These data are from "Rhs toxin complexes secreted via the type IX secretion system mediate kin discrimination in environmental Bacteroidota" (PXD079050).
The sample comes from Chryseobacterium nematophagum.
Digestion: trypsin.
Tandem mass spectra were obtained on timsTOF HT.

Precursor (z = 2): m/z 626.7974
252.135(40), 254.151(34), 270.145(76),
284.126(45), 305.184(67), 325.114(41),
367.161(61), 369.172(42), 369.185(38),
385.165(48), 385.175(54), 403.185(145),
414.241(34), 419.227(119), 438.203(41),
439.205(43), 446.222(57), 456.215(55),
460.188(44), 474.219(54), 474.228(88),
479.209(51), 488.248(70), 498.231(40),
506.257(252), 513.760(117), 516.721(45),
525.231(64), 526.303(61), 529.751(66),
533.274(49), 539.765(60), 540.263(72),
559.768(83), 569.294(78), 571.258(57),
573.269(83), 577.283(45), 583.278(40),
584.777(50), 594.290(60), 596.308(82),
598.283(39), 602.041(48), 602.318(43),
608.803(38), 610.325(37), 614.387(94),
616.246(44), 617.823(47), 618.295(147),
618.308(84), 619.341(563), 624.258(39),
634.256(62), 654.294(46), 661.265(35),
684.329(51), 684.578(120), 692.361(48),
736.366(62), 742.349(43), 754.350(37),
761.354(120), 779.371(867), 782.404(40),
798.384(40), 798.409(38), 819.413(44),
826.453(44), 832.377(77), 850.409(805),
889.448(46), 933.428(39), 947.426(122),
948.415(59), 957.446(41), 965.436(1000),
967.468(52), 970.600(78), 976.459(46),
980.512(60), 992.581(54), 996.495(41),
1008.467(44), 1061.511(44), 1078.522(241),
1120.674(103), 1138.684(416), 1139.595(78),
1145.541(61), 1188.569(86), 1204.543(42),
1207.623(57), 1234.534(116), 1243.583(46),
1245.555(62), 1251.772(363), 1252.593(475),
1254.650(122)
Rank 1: SSLDAC[Carbamidomethyl]LSNTGK
Confidence in the match: 99%
Modifications: carbamidomethylation on C6 | Theoretical neutral mass: 1251.5765 Da | Backbone bonds with an ion: 9 of 11 | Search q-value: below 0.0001
Identified fragments:
m/z 305.184: y3
m/z 419.227: y4
m/z 506.257: y5
m/z 619.341: y6
m/z 779.371: y7
m/z 850.409: y8
m/z 965.436: y9
m/z 1078.522: y10
m/z 539.765: y10(2+)
m/z 583.278: y11(2+)
m/z 403.185: b4
m/z 474.219: b5
m/z 634.256: b6
m/z 948.415: b9
m/z 488.248: y5-H2O
m/z 602.318: y6-NH3
m/z 761.354: y7-H2O
m/z 947.426: y9-H2O
m/z 270.145: b3-H2O
m/z 385.175: b4-H2O
m/z 456.215: b5-H2O
m/z 616.246: b6-H2O
m/z 446.222: a5
m/z 1252.593: parent
m/z 460.188: int. LDAC[Carbamidomethyl]
m/z 540.263: y10(2+) 13C